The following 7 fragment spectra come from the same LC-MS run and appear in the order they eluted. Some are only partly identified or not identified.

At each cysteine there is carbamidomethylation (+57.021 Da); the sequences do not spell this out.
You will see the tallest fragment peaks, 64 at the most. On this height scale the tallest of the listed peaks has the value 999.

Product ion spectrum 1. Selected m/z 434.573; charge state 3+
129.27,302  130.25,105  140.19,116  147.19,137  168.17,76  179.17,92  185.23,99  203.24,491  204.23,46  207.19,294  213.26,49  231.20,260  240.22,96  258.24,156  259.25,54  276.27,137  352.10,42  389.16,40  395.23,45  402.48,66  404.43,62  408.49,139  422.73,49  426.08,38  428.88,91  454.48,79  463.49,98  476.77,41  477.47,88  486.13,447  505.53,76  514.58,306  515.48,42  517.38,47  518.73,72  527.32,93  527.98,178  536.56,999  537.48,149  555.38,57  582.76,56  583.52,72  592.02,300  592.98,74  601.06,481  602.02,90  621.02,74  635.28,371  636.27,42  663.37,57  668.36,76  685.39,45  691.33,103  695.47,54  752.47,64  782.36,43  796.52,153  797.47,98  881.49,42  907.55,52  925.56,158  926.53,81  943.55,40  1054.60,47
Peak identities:
  147.19 y1
  276.27 y2
  404.43 y3
  517.38 y4
  240.22 y6+++
  486.13 y8++
  536.56 y9++
  601.06 y10++
  231.20 b2
  129.27 y1-H2O
  258.24 y2-H2O
  592.02 y10-H2O++
  213.26 b2-H2O
  881.49 b8-NH3
  203.24 a2
Top candidate: TQ(deam)TPRAELKEK
Probability: 0.98
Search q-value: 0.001 | Protein: Prostaglandin-H2 D-isomerase (PTGDS, P41222)

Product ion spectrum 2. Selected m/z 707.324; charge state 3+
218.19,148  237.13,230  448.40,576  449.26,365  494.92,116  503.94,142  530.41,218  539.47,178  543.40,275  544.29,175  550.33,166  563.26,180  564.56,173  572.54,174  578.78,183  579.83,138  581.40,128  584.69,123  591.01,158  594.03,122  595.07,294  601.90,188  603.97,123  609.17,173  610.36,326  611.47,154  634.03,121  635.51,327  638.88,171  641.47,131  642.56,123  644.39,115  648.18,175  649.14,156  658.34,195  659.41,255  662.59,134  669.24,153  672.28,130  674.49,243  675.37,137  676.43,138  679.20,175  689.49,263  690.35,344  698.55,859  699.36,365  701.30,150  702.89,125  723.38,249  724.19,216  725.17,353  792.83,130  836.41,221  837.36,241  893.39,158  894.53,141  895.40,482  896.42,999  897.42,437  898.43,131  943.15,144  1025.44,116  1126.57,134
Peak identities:
  218.19 y2
  896.42 y8
  1025.44 y9
  1126.57 y10
  674.49 y18+++
  237.13 b2
  609.17 b5
  723.38 b6
  836.41 b7
  893.39 b8
  539.47 b10-H2O++
  603.97 b11-H2O++
  897.42 y8 M+1
Top candidate: VHENENIGTTEPGEHQ(deam)EAK
Probability: 0.80

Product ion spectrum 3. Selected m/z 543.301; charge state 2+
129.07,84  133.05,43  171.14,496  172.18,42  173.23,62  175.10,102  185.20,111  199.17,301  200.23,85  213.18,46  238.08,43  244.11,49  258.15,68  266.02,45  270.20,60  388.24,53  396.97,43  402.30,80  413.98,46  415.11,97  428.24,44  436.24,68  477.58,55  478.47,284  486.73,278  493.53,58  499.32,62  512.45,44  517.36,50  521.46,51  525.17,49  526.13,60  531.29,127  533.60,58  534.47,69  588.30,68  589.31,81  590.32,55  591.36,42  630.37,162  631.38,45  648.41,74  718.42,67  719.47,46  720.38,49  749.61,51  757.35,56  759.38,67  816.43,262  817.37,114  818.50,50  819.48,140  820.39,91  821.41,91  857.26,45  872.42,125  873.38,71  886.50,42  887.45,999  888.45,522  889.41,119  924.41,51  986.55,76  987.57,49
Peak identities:
  175.10 y1
  402.30 y3
  531.29 y4
  630.37 y5
  759.38 y6
  816.43 y7
  887.45 y8
  986.55 y9
  199.17 b2
  270.20 b3
  171.14 a2
  428.24 a5
  631.38 y5 M+1
  817.37 y7 M+1
  888.45 y8 M+1
  987.57 y9 M+1
Top candidate: VVAGEVQ(deam)VQR
Probability: 0.85
Not ruled out: VVAGEVQVQ(deam)R [0.15]
The fragments leave the site open.
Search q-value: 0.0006 | Protein: Immunoglobulin superfamily member 8 (IGSF8, Q969P0)

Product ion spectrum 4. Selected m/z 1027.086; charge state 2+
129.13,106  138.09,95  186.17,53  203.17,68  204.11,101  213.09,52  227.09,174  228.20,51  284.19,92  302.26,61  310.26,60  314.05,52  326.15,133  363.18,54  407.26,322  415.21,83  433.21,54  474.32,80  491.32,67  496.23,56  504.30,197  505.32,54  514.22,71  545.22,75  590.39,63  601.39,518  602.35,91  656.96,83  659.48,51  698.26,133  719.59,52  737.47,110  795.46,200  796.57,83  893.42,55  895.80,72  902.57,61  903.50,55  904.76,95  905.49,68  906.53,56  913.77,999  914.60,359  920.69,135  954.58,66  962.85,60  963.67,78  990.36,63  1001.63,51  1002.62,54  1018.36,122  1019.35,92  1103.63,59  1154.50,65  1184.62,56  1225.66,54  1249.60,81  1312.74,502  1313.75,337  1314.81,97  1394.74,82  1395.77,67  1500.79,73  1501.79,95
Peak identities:
  204.11 y2
  902.57 y8
  1001.63 y9
  1312.74 y12
  656.96 y12++
  1500.79 y14
  913.77 y17++
  129.13 y1-H2O
  186.17 y2-H2O
  904.76 y17-H2O++
  1018.36 precursor-H2O++
  1313.75 y12 M+1
Top candidate: KVPQ(deam)VSTPTLVEVSRNLGK
Probability: 0.55
Not ruled out: KVPQVSTPTLVEVSRN(deam)LGK [0.15]
The fragments leave the site open.

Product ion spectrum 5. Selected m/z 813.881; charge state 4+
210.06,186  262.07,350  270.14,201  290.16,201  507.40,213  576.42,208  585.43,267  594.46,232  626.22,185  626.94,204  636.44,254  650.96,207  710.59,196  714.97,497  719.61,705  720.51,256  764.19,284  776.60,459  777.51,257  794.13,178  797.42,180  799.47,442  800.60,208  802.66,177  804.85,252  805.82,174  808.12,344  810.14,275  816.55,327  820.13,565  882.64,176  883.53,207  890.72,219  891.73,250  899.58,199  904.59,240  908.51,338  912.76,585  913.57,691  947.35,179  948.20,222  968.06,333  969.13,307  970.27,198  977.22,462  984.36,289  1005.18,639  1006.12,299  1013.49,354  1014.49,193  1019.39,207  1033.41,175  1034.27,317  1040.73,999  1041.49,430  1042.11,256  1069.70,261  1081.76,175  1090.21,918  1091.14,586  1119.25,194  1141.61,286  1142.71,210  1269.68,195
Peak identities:
  636.44 y5
  799.47 y6
  1141.61 y9
  1269.68 y10
  719.61 y12++
  776.60 y13++
  820.13 y14++
  977.22 y16++
  290.16 b2
  594.46 b10++
  650.96 b11++
  714.97 b12++
  808.12 b13++
  908.51 b15++
  899.58 b15-H2O++
  948.20 b16-H2O++
  262.07 a2
  507.40 b8++ or y8++
  1013.49 b8 or y8
  800.60 y6 M+1
  1142.71 y9 M+1
Top candidate: CQ(deam)VKDHEDSSLQWSNPAQQTLYFGEKR
Probability: 0.95
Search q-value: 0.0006 | Protein: Cell adhesion molecule 3 (CADM3, Q8N126)

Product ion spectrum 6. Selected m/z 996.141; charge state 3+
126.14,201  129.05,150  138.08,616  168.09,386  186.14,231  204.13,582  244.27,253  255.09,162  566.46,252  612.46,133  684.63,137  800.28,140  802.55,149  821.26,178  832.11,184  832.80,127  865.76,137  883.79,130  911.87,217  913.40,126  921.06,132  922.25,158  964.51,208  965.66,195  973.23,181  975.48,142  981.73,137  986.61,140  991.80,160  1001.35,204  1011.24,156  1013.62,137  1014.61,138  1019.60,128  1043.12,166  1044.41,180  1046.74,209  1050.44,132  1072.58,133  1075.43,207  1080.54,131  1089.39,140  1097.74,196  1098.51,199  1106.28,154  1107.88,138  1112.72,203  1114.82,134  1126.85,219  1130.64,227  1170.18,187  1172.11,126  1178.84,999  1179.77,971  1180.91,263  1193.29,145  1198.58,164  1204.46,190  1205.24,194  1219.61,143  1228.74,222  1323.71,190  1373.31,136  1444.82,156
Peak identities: none made
Top candidate: no confident match

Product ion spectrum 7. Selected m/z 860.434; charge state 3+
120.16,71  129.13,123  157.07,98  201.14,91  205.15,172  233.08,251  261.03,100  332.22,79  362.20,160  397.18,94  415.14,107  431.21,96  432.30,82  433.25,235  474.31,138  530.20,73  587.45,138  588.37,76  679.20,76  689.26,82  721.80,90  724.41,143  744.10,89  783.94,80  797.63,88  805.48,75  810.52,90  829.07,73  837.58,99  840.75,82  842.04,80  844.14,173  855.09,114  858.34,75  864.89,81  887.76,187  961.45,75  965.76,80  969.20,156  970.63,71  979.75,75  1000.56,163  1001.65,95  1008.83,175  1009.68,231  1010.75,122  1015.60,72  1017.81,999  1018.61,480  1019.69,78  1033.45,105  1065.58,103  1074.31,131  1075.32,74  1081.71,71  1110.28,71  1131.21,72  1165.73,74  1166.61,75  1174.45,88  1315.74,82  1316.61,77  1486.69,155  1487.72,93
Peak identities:
  474.31 y4
  587.45 y5
  724.41 y6
  837.58 y7
  1000.56 y8
  1315.74 y11
  1486.69 y13
  744.10 y13++
  844.14 y15++
  887.76 y16++
  969.20 y17++
  1017.81 y18++
  1074.31 y19++
  1174.45 y21++
  233.08 b2
  362.20 b3
  433.25 b4
  157.07 y1-H2O
  415.14 b4-H2O
  205.15 a2
  1001.65 y8 M+1
  1316.61 y11 M+1
  1487.72 y13 M+1
Top candidate: TMQ(deam)ALPYSTVGNSNNYLHLSVLR
Probability: 0.90
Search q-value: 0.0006 | Protein: Complement C3 (C3, P01024)

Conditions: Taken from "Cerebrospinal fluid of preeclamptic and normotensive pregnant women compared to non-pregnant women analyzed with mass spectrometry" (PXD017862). The sample material stems from Homo sapiens. The study asks whether pregnancy-related proteins in cerebrospinal fluid are associated with preeclampsia. CSF collected at spinal anesthesia from preeclamptic women, normotensive pregnant women and non-pregnant women was compared by label-free proteomics. Conditions of this sample: material: cerebrospinal fluid. Digestion protease: trypsin. Peptides were fragmented with HCD and the spectra were recorded on Orbitrap Fusion Lumos. Fragment tolerance: 0.5 m/z.